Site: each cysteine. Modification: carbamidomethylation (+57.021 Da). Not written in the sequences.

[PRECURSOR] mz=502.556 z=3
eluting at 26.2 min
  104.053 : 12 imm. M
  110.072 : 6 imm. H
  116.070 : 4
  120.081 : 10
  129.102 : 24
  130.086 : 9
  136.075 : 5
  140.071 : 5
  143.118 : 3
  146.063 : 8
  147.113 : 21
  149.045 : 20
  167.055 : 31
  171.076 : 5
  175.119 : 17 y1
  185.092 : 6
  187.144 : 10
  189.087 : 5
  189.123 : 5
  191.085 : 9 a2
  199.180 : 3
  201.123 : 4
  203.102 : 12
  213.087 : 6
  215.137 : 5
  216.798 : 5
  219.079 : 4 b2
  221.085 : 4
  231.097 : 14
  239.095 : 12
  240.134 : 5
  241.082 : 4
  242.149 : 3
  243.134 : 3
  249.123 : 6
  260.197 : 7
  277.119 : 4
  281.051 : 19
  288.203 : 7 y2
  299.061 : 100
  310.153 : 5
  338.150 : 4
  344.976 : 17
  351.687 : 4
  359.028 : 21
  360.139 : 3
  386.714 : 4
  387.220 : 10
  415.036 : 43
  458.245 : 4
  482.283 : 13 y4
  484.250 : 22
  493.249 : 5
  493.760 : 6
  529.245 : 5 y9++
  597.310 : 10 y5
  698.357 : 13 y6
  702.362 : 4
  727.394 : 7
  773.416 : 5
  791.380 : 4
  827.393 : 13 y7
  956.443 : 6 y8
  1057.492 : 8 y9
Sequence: MSTETEETDGHLR (almost certain, 99%)
PTMs: none | Monoisotopic mass: 1504.6464 Da | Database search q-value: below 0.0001 | Protein: Ubiquitin carboxyl-terminal hydrolase 15 (Usp15, Q8R5H1) | Protein positions: 620-632 | Taxon: Mus musculus

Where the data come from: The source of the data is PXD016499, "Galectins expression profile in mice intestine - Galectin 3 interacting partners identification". The sample was taken from Mus musculus. Recorded for this sample: strain: C57BL/6; material: jejunum enterocytes. The proteins had been digested by trypsin. Method used for fragmentation: HCD.